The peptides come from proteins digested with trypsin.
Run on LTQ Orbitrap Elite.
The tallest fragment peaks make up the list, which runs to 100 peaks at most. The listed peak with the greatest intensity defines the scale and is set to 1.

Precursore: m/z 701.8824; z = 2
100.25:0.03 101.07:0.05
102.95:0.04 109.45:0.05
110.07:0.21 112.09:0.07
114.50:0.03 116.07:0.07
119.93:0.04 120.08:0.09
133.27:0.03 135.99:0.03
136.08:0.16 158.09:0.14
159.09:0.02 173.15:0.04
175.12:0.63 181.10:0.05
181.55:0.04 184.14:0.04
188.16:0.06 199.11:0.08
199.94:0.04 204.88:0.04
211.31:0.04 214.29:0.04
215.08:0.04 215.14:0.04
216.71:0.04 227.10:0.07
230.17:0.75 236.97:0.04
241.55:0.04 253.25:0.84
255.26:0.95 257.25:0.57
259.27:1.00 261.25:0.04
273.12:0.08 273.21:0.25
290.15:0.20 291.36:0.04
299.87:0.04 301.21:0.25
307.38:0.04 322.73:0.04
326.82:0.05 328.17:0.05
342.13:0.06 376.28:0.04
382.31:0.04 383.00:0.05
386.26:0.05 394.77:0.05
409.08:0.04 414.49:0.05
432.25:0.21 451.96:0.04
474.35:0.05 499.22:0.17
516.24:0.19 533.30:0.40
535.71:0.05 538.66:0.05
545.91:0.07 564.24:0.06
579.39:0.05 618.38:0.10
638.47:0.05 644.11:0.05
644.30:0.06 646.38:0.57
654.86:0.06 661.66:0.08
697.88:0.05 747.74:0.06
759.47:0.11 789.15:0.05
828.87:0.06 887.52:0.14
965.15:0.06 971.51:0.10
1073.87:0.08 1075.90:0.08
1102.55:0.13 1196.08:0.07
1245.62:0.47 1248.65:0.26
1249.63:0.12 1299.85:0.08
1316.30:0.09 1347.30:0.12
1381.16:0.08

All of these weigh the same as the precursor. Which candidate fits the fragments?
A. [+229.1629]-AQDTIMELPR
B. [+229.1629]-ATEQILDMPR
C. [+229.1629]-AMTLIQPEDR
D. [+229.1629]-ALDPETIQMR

Answer: C

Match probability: 0.99
Labelled peaks: imm Q = 101.07, imm R-NH3 = 112.09, y1-NH3 = 158.09, y1 = 175.12, intact tag = 230.17, y2-NH3 = 273.12, a1 = 273.21, y2 = 290.15, b1 = 301.21, PED internal = 342.13, b2 = 432.25, y4-NH3 = 499.22, y4 = 516.24, b3 = 533.30, a4 = 618.38, y5 = 644.30, b4 = 646.38, b5 = 759.47, b6 = 887.52, y8 = 971.51, y9 = 1102.55